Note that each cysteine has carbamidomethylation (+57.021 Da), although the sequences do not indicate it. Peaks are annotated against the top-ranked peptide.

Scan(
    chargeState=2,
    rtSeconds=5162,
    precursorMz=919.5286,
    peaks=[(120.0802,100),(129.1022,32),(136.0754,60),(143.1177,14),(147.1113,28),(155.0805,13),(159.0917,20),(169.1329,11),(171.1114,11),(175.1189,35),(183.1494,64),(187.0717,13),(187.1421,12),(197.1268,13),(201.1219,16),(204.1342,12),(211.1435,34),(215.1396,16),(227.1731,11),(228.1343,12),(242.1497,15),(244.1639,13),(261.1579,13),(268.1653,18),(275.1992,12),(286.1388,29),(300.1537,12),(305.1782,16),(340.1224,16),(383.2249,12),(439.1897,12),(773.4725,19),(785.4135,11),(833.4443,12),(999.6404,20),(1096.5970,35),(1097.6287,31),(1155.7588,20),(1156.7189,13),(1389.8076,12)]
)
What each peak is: 120.0802: imm(F); 129.1022: y(1)-H2O; 136.0754: imm(Y); 147.1113: y(1); 187.0717: b(2); 204.1342: y(2); 286.1388: b(3); 305.1782: y(3); 773.4725: y(7); 999.6404: y(9); 1389.8076: y(13)
Assignment: ADVYSFGVLILELLTGK
Chance of being right: 0.90
Modified residues: none
Formula: C87H140N18O25
Error: +10.3 ppm
Explained intensity: 39%
Precursor neutral mass: 1837.043 Da

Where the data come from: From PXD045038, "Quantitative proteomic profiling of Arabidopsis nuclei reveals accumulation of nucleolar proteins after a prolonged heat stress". Organism: Arabidopsis thaliana. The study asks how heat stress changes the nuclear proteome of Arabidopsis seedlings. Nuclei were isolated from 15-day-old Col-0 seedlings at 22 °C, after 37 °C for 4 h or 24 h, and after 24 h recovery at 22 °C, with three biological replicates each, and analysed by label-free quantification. Sample conditions: strain: Col-0; material: seedling nuclei; time: 15-day-old seedlings; medium: MS medium with 1% sucrose; extract: nuclear protein extract. For digestion, trypsin was used. Measured on Q Exactive Plus.